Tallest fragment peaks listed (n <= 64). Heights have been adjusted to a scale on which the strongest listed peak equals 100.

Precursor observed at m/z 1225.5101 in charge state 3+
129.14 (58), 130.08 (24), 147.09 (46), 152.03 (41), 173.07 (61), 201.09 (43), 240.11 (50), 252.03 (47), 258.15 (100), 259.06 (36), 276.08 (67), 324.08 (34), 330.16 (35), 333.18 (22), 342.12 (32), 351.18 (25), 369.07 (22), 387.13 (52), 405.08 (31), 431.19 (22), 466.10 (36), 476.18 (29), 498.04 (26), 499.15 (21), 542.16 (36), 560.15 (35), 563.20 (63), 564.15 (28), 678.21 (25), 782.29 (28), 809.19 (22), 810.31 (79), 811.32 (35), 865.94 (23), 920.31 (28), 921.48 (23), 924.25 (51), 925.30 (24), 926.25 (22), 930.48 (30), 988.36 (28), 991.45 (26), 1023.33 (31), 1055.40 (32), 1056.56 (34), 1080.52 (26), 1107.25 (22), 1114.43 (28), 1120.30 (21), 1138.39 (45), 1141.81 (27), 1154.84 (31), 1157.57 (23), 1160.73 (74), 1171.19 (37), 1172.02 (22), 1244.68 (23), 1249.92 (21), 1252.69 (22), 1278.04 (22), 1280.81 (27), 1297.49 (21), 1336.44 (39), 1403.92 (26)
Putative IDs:
1. SLEETLHNVDLS[Phospho]S[Phospho]DDELPRDEEALEDSAEEK [99%]
PTMs: phosphorylation on S12 and phosphorylation on S13
Chemical formula: C144H230N38O70P2
Monoisotopic mass: 3673.5081 Da
Explained intensity: 41%
Backbone bonds with an ion: 18 of 30
Protein match: Caveolae-associated protein 2 (Cavin2, Q63918)
Protein positions: 192-222
Taxon: Mus musculus
Identified fragments: y1 = 147.09, y2 = 276.08, y3 = 405.08, y4 = 476.18, y5 = 563.20, y6 = 678.21, y8 = 920.31, y9 = 991.45, y15++ = 865.94, y16++ = 930.48, y17++ = 988.36, b2 = 201.09, b3 = 330.16, b5 = 560.15, b7 = 810.31, b9 = 1023.33, b10 = 1138.39, b21++ = 1278.04, b5-H2O = 542.16, b19-H3PO4++ = 1107.25, a2 = 173.07, a4 = 431.19, a7 = 782.29, y5 M+1 = 564.15, b7 M+1 = 811.32

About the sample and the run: The sample was taken from Mus musculus. The sample: material: endothelial cells; extract: phosphopeptide enrichment, TiO2. Measurements were performed with Orbitrap Fusion Lumos as the instrument. MS2 resolution: low (0.5 m/z tolerance).